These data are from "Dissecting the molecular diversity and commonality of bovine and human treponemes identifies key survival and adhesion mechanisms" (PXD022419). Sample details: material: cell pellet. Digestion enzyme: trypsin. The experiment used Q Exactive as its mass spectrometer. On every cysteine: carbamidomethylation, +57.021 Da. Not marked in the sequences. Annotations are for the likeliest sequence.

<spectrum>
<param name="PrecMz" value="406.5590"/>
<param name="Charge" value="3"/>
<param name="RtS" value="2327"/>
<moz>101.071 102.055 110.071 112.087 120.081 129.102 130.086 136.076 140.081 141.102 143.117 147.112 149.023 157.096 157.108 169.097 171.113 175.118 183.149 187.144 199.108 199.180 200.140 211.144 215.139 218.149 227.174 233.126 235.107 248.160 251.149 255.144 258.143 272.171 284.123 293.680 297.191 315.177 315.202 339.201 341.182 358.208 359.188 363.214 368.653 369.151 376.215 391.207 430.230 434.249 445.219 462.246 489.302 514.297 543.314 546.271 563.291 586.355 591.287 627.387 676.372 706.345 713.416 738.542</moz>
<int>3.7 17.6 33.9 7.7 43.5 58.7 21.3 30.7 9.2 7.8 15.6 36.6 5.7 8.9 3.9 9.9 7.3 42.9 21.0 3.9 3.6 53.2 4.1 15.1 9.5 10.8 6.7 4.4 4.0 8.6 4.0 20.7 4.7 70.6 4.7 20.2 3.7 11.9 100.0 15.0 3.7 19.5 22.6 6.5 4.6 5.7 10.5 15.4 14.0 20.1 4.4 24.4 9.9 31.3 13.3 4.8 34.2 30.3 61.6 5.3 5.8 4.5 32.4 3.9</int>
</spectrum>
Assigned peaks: E immonium at 102.055 | R-NH3 immonium at 112.087 | Y immonium at 136.076 | y1-H2O+ at 157.108 | y1+ at 175.118 | y2-NH3+ at 255.144 | y2+ at 272.171 | a3+ at 363.214 | b3+ at 391.207 | a4+ at 434.249 | b4-NH3+ at 445.219 | b4+ at 462.246 | y4+ at 514.297 | a5+ at 563.291 | b5+ at 591.287 | y5+ at 627.387
Candidate sequences:
1. RYAAEILEPR, very high
PTMs: none
Chemical formula: C54H88N16O16
Theoretical neutral mass: 1216.6564 Da
Error: -1.0 ppm
Backbone bonds with an ion: 6 of 9
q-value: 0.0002
Observed mass: 1216.655 Da
Likely co-fragmented peptide: VGIIDPAK (2+, m/z 406.75): y1+ at 147.112 | b2+ at 157.096 | y2+ at 218.149 | y3+ at 315.202 | y4+ at 430.230 | y5+ at 543.314 | y7+ at 713.416